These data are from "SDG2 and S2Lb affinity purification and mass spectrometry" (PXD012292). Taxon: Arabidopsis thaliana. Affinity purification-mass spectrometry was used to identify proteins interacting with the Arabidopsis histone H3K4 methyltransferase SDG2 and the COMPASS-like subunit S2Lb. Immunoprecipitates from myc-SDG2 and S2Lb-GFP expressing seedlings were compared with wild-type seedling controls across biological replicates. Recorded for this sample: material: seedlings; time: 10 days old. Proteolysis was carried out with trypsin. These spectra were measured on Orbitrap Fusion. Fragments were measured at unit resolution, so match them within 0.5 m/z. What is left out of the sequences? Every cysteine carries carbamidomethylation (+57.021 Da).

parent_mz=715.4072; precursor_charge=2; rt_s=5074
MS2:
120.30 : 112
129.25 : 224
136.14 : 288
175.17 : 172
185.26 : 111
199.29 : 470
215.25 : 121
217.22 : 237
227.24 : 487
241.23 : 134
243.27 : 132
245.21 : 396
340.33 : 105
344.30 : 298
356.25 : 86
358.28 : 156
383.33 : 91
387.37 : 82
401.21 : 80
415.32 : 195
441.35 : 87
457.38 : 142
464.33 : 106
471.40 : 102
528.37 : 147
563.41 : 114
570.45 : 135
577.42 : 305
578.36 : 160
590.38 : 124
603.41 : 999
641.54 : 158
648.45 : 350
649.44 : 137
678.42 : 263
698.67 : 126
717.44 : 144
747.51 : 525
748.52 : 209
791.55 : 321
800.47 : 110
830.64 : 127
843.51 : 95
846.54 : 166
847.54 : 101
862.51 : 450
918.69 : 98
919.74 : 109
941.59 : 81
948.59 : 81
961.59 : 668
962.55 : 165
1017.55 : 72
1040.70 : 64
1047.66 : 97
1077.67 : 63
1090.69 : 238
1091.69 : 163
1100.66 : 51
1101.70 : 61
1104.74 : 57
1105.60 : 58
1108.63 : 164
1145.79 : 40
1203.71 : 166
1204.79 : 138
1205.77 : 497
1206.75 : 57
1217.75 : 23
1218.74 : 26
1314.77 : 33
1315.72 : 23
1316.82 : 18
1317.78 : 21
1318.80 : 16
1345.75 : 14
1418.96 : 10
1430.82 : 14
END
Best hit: LLLEDVVAPSFAR (99%)
Neutral mass: 1428.800 Da; Stretches of unproven order: P9-A12
Assigned peaks: y1 = 175.17, y5 = 577.42, y6 = 648.45, y7 = 747.51, y8 = 846.54, y9 = 961.59, y10 = 1090.69, y11 = 1203.71, b2 = 227.24, b3 = 340.33, a2 = 199.29, a4 = 441.35, immonium F = 120.30, y6 13C = 649.44, y7 13C = 748.52, y8 13C = 847.54, y9 13C = 962.55, y10 13C = 1091.69, y11 13C = 1204.79